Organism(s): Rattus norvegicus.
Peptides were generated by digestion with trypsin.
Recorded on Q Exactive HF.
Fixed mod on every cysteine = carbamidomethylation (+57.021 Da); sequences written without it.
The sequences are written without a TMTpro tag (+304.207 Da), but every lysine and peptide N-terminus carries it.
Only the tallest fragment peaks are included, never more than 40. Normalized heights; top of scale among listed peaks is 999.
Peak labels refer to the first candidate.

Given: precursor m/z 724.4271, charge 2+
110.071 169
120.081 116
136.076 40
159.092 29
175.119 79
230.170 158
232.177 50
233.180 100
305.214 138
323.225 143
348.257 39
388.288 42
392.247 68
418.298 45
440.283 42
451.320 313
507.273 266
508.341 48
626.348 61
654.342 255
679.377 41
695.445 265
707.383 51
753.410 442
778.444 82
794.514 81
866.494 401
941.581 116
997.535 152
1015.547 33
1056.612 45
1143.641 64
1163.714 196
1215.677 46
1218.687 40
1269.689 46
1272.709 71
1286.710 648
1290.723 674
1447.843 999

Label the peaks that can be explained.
{"1447.843": "precursor", "753.410": "b4", "866.494": "b5", "451.320": "y1", "507.273": "b2", "695.445": "y3", "654.342": "b3", "997.535": "b6", "305.214": "whole tag", "120.081": "F immonium", "941.581": "y5", "794.514": "y4", "392.247": "b1", "626.348": "a3", "1056.612": "y6"}

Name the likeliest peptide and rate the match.
SDFVLMK [99%]

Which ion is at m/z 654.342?
The m/z 654.342 peak is b3, meaning the first 3 residues (SDF), charge 1+.

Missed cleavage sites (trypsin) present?
Missed cleavages: none.

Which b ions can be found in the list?
b1, b2, b3, b4, b5 and b6.